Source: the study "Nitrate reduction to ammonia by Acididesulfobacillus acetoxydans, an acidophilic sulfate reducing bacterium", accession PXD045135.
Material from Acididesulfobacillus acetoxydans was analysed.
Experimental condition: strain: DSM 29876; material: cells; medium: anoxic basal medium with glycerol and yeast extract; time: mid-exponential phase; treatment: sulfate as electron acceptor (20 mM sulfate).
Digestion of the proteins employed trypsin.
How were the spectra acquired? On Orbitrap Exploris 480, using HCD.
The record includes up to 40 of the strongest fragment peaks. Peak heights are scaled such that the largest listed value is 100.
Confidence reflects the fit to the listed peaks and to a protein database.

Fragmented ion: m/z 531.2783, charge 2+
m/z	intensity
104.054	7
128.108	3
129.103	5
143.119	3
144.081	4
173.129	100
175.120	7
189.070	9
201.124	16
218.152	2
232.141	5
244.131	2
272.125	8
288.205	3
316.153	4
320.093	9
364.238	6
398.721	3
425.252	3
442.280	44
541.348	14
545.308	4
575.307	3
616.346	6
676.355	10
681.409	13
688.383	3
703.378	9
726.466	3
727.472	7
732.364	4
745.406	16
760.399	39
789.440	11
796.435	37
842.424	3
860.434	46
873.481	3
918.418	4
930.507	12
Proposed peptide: MGIGSAQEIR, 0.99
PTMs: none
Chemical formula: C43H76N14O15S
Calculated monoisotopic mass: 1060.5335 Da
Precursor error: +8.0 ppm
Cleavages seen: 8 of 9
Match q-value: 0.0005
Taxon: Acididesulfobacillus acetoxydans
Observed mass: 1060.542 Da
Termini: one end was not made by the enzyme
Order not shown by the fragments: Q7-E8
Assignments: 104.054 (immonium M), 175.120 (y1), 189.070 (b2), 288.205 (y2), 545.308 (y4), 616.346 (y5), 703.378 (y6), 760.399 (y7), 873.481 (y8), 930.507 (y9)
Probable co-eluting peptide: SIDGM(ox)VPIGR (2+), giving 201.124 (b2), 232.141 (y2), 316.153 (b3), 442.280 (y4), 541.348 (y5), 688.383 (y6), 745.406 (y7), 860.434 (y8)